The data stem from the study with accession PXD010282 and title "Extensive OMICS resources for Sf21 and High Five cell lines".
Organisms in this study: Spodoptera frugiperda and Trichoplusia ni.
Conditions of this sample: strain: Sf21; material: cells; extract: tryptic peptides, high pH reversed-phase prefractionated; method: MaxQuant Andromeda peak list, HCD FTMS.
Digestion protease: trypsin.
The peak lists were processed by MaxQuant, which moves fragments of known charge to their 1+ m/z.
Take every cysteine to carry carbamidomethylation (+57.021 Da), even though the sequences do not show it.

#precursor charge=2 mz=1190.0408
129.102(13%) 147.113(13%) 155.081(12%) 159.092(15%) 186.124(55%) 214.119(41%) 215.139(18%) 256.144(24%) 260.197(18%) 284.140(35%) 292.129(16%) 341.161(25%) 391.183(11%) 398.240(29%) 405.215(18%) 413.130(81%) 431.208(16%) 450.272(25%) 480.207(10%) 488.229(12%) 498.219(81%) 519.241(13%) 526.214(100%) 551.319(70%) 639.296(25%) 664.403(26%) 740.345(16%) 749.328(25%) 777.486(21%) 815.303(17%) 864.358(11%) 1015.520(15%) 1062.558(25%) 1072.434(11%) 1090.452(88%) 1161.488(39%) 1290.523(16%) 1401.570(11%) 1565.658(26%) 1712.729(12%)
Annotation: y1 at 147.113, y3 at 391.183, y4 at 519.241, y6 at 749.328, y7 at 864.358, y9 at 1090.452, y10 at 1161.488, y11 at 1290.523, y13 at 1565.658, y14 at 1712.729, b2 at 214.119, y1-H2O at 129.102, y9-H2O at 1072.434, y12-NH3 at 1401.570, a2 at 186.124, internal-GPW at 341.161, internal-PWF at 431.208, internal-GPWF at 488.229, immonium W at 159.092
Leading candidate: NVLGPWFFQEAPEDTEQDEK 0.99
PTMs: none
Molecular formula: C107H151N25O37
Precursor mass error: -1.4 ppm
Cleavages seen: 11 of 19
Neutral mass: 2378.067 Da
Residues the ladder does not order: N1-V2, L3-W6, F8-Q9, P12-E13, T15-E16, D18-E19